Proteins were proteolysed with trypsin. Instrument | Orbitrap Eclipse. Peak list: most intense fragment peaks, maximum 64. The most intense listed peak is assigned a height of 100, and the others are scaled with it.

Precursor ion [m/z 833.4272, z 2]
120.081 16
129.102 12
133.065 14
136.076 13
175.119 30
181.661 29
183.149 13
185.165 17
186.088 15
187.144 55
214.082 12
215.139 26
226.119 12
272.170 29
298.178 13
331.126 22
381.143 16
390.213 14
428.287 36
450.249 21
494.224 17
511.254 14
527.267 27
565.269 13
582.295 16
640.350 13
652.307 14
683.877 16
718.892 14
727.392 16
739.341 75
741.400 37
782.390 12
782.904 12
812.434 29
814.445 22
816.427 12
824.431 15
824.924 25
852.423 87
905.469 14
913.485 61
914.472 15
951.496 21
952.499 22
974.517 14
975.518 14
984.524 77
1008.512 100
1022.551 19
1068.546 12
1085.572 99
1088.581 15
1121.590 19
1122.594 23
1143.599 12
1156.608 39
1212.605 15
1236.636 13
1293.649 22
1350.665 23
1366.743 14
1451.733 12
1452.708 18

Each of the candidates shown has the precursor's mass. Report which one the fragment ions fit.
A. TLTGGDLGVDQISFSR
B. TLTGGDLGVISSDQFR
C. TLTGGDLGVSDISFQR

Answer: B, TLTGGDLGVISSDQFR. Compare the matched b and y ions: 12 for A, 16 for B and 13 for C.

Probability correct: 0.99
Fragment ions: immonium F (120.081); y1 (175.119); a2 (187.144); b2 (215.139); b3-H2O (298.178); internal SDQ (331.126); y3 (450.249); y4 (565.269); y5 (652.307); y6 (739.341); y15^2+ (782.904); b9 (814.445); prec-H2O^2+ (824.431); prec-NH3^2+ (824.924); y7 (852.423); y8 (951.496); y8 isotope (952.499); y9 (1008.512); y10 (1121.590); y10 isotope (1122.594); y11 (1236.636); y12 (1293.649); y13 (1350.665); y14 (1451.733)